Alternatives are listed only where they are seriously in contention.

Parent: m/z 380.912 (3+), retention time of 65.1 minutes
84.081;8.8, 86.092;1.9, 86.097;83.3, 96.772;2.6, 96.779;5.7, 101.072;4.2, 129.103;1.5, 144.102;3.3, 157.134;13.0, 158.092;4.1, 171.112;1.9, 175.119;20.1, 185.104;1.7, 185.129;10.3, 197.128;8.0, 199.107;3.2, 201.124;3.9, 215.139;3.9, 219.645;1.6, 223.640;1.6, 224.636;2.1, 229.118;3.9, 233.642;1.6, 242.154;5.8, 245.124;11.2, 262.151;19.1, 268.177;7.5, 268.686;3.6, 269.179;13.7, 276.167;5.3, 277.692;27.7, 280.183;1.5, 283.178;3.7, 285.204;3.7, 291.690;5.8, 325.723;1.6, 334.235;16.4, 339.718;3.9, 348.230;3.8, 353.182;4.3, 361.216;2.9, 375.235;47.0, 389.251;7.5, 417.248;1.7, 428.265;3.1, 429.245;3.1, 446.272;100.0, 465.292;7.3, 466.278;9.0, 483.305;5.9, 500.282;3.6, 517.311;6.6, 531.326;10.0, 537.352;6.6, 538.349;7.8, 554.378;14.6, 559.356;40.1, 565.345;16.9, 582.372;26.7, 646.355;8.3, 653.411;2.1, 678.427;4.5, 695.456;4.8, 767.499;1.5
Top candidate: KRPTVLALSR
Estimated probability: 0.99
Alternative assignments: -
Modified residues: none; Monoisotopic mass: 1139.7139 Da; Share of listed intensity explained: 75%; Bonds covered: 7 of 9; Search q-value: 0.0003; Precursor neutral mass: 1139.714 Da
Fragment ions: 84.081: imm(K-NH3) | 86.097: imm(L/I) | 157.134: internal LA-CO | 158.092: y1-NH3+ | 171.112: internal PT-CO | 175.119: y1+ | 185.129: internal LA | 199.107: internal PT | 201.124: internal TV | 223.640: y4++ | 233.642: b4-NH3++ | 242.154: b4++ | 245.124: y2-NH3+ | 262.151: y2+ | 268.177: b2-NH3+ | 280.183: y5++ | 283.178: b5-NH3++ | 285.204: b2+ | 291.690: b5++ | 339.718: b6-NH3++ | 348.230: b6++ | 375.235: y3+ | 428.265: y4-H2O+ | 429.245: y4-NH3+ | 446.272: y4+ | 465.292: b4-H2O+ | 466.278: b4-NH3+ | 483.305: b4+ | 554.378: a5+ | 559.356: y5+ | 565.345: b5-NH3+ | 582.372: b5+ | 678.427: b6-NH3+ | 695.456: b6+

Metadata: Cleaved with trypsin. The mass spectrometer used was Q Exactive, with HCD as the fragmentation method.